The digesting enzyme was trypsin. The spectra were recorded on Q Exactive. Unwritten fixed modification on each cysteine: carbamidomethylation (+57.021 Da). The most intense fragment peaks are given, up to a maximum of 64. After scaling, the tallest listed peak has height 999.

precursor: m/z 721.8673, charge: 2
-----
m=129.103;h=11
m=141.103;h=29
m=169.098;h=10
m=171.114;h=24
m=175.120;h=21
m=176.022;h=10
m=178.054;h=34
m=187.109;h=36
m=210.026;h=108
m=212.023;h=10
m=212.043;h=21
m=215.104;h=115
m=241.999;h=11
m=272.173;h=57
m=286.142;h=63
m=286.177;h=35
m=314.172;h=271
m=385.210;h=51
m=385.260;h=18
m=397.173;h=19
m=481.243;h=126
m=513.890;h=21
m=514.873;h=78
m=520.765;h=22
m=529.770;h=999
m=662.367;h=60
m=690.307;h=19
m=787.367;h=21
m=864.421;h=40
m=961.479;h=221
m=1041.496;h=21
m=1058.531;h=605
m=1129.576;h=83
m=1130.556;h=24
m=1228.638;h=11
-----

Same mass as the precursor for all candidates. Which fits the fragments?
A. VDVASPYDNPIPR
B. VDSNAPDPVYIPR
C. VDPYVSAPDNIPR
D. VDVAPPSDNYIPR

D, that is, VDVAPPSDNYIPR.

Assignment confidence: high, 99%
Identified fragments: y9++ at 529.77, y9 at 1058.53, b3 at 314.17, y8 at 961.48, y8++ at 481.24, b2 at 215.10, y10 at 1129.58, internal-DVA at 286.14, y5 at 662.37, y2 at 272.17, b4 at 385.21, y7 at 864.42, a2 at 187.11, a3 at 286.18, internal-AP-CO at 141.10, internal-VA at 171.11, y9-H2O++ at 520.77, y9-NH3 at 1041.50, y1 at 175.12, internal-PPSD at 397.17, y3 at 385.26, y11 at 1228.64, internal-AP at 169.10